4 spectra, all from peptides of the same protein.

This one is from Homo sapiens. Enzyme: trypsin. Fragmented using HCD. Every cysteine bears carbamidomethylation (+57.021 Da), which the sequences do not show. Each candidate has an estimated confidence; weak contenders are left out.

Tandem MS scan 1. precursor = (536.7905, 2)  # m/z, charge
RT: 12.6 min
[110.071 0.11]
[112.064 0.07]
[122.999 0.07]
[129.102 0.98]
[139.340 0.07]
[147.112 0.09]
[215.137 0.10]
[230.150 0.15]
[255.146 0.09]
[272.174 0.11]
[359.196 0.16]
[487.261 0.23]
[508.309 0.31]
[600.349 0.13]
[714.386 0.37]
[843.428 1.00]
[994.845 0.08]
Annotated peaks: y(7) (843.428), y(6) (714.386), y(4) (487.261), b(3) (359.196), b(2) (230.150), y(5) (600.349), y(2) (272.174), y(2)-NH3 (255.146)
Top candidate: TKENISQPR (0.99)

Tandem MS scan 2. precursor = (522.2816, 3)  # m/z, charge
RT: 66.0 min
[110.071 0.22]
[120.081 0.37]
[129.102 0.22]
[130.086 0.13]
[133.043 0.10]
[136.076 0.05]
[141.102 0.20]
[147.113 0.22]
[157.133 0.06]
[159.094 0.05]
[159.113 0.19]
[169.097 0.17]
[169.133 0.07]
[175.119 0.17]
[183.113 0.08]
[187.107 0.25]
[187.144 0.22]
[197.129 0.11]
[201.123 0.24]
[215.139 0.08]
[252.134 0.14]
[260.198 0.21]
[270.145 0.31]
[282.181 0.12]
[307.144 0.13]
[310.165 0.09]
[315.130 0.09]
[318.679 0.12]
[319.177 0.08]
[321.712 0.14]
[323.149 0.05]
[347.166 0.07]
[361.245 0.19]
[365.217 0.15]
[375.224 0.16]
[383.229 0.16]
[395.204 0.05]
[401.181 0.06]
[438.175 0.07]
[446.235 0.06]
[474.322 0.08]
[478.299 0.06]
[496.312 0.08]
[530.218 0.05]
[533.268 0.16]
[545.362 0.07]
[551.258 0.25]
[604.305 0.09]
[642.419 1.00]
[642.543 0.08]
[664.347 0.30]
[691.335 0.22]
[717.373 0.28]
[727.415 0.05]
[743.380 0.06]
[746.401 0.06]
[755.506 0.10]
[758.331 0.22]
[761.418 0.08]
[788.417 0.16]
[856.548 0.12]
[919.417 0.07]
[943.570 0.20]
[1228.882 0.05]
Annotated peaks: b(6) (664.347), y(7) (717.373), b(5) (551.258), a(2) (201.123), imm. H (110.071), y(1) (147.113), y(1)-H2O (129.102), y(2) (260.198), y(3) (375.224), y(8) (788.417), y(1)-NH3 (130.086), internal-AGGE (315.130), internal-DGHQ (438.175), internal-GHQ (323.149)
Top candidate: LDGHQLLAGGEVDLK (0.99)

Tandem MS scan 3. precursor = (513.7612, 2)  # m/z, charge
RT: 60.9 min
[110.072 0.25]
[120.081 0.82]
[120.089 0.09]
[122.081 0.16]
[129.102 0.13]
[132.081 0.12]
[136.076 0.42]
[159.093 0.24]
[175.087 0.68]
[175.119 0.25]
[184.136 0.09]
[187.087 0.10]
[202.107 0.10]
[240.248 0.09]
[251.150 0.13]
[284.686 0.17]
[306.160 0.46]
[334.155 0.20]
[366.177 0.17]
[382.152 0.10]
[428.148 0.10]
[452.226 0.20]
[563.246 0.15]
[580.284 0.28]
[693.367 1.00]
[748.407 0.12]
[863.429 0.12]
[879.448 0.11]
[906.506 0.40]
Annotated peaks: y(5) (693.367), imm. F (120.081), a(2) (306.160), imm. Y (136.076), y(4) (580.284), y(1) (175.119), imm. W (159.093), b(2) (334.155), y(3) (452.226), y(6) (879.448)
Top candidate: FWIQYNR (0.99)

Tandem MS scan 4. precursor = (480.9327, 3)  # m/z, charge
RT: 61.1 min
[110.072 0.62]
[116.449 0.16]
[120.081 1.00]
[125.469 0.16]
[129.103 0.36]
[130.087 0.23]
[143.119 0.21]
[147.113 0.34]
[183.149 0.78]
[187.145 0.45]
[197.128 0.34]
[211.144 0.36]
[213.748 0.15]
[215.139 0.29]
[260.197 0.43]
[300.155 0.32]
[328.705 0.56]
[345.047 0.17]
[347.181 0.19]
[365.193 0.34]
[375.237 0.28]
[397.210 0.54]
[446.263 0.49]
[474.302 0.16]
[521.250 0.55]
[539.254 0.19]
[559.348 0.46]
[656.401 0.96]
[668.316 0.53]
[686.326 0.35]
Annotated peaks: imm. F (120.081), y(6) (656.401), internal-PL-CO (183.149), imm. H (110.072), y(6)++ (328.705), b(5)-H2O (521.250), internal-PLGE (397.210), b(6)-H2O (668.316), y(4) (446.263), y(5) (559.348), y(2) (260.197), y(1)-H2O (129.103), internal-PL (211.144), b(6) (686.326), y(1) (147.113), internal-VP (197.128), b(3) (365.193), internal-LGE (300.155), y(1)-NH3 (130.087), b(5) (539.254), b(3)-H2O (347.181)
Top candidate: NLHSSFVPLGELK (0.99)

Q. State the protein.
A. Pro-epidermal growth factor (EGF, P01133).

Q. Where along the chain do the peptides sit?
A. FWIQYNR (215-221), NLHSSFVPLGELK (284-296), TKENISQPR (593-601), LDGHQLLAGGEVDLK (783-797).

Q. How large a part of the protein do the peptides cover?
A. Covered: 44 of 1207 residues = 4%.